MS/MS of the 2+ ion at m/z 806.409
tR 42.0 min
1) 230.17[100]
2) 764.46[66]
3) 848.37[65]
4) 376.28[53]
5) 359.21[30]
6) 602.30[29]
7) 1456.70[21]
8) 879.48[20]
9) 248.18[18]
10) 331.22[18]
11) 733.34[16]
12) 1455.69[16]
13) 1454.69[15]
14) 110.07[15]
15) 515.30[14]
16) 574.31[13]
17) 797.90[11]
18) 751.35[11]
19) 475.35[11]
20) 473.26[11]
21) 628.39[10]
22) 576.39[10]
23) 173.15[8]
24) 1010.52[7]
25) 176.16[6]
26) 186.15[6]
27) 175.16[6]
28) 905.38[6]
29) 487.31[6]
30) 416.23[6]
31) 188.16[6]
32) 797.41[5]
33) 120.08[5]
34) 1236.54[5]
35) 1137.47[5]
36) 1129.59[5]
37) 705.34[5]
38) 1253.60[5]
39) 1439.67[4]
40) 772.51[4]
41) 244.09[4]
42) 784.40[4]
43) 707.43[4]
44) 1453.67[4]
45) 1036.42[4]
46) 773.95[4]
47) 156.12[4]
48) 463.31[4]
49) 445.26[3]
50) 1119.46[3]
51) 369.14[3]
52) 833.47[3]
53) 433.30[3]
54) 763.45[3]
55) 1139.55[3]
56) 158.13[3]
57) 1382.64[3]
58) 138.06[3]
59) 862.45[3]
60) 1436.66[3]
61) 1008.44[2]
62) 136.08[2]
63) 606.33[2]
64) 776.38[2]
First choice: [+229.1629]-ENEMN[+0.9840]GMTVK[+229.1629] - 99%
Mods: a TMT 6/10/11-plex tag on the N-terminus, deamidation on N5 and a TMT 6/10/11-plex tag on K10 | Formula: C61[13C]8H116N14[15N]2O23S2 | Calculated mass: 1610.8050 Da | Share of listed intensity explained: 69% | Protein match: Signal transducer and activator of transcription (STAT1, I3K2L6) | Organism: Oreochromis niloticus | Residues the ladder does not order: none
Fragment matches: y1 +K[+229.1629] = 376.28, y2 +V = 475.35, y3 +T = 576.39, y4 +M = 707.43, y5 +G = 764.46, y6 +N[+0.9840] = 879.48, y7 +M = 1010.52, y8 +E = 1139.55, y9 +N = 1253.60, b1 +[+229.1629]-E = 359.21, b2 +N = 473.26, b3 +E = 602.30, b4 +M = 733.34, b5 +N[+0.9840] = 848.37, b6 +G = 905.38, b7 +M = 1036.42, b8 +T = 1137.47, b9 +V = 1236.54, y6-NH3 = 862.45, b8-H2O = 1119.46, a1 = 331.22, a2 = 445.26, a3 = 574.31, a4 = 705.34, a7 = 1008.44, precursor-H2O^2 = 797.41, precursor-NH3^2 = 797.90, NE internal = 244.09, tag ion = 230.17

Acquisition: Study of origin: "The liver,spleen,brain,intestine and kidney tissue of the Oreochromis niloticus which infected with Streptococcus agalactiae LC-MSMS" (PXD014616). Source species: Oreochromis niloticus niloticus. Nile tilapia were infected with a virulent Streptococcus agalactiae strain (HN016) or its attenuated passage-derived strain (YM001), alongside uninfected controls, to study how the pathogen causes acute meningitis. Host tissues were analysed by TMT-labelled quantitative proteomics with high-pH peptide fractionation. The sample was digested using trypsin. Peptides were fragmented with HCD and the spectra were recorded on Q Exactive.